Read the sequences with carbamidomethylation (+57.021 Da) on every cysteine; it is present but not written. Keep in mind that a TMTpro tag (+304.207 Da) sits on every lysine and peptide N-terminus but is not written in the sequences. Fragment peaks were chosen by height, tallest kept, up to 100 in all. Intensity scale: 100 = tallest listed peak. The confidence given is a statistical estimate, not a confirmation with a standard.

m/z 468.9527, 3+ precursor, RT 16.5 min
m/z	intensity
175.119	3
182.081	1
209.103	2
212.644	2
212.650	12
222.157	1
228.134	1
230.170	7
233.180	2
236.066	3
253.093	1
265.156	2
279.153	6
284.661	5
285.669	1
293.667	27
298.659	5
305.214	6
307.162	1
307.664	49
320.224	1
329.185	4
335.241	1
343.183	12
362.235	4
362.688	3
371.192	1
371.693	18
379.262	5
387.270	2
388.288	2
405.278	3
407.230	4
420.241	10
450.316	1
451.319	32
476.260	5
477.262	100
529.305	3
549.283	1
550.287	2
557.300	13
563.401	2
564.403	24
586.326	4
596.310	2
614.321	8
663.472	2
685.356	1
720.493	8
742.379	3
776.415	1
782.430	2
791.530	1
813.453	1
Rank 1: GDHAGVLK 99%
Mods: only the fixed ones | Formula: C50[13C]14H107N13[15N]4O17 | Mass error: -1.4 ppm | Share of listed intensity explained: 67% | Bonds covered: 7 of 7 | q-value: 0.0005 | Residues whose order the peaks leave open: none
Fragment ions:
- internal HA, 209.103
- internal AGV, 228.134
- internal DH, 253.093
- b3-H2O²⁺, 298.659
- cleaved tag, 305.214
- b3²⁺, 307.664
- b4²⁺, 343.183
- b1, 362.235
- b5-H2O²⁺, 362.688
- b5²⁺, 371.693
- y1, 451.319
- b2, 477.262
- y2, 564.403
- a3, 586.326
- b3-H2O, 596.310
- b3, 614.321
- y3, 663.472
- b4, 685.356
- y4, 720.493
- b5, 742.379
- y5, 791.530

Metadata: This sample is of Rattus norvegicus origin. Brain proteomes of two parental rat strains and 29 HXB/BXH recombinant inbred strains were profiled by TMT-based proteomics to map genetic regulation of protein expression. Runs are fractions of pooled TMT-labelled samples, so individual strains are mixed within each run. Sample details: material: whole brain. Protease: trypsin. MS instrument: Orbitrap Fusion | fragmentation: HCD.